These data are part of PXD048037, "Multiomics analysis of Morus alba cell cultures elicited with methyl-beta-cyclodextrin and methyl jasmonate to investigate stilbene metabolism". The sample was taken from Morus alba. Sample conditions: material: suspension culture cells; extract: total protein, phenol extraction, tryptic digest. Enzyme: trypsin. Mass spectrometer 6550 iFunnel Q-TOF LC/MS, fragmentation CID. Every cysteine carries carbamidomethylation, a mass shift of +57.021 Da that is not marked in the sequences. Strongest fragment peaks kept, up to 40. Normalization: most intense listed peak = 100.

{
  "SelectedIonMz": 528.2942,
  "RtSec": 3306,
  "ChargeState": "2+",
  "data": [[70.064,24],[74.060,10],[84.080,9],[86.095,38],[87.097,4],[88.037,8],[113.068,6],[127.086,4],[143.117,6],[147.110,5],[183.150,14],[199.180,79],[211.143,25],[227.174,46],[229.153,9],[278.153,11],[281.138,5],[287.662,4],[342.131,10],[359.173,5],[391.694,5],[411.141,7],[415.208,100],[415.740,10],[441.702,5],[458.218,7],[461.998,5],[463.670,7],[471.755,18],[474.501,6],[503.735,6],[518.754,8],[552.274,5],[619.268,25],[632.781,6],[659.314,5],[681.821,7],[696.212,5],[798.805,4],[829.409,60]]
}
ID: ILPLPEDMK
Probability correct: 90%
Formula: C48H82N10O14S; Bond coverage: 5 of 8; Protein: Protein DCL (L484_015949, W9QW41); Position in protein: 183-191; Neutral mass: 1054.574 Da; Order not shown by the fragments: P3-L4, P5-D7
Peak annotations: y(1) at 147.110; y(2) at 278.153; y(5) at 619.268; y(7) at 829.409; y(7)^2 at 415.208; y(8)^2 at 471.755; b(2) at 227.174; a(2) at 199.180; internal LP-CO at 183.150; internal LP at 211.143; internal PED at 342.131; imm P at 70.064; imm K-NH3 at 84.080; imm L/I at 86.095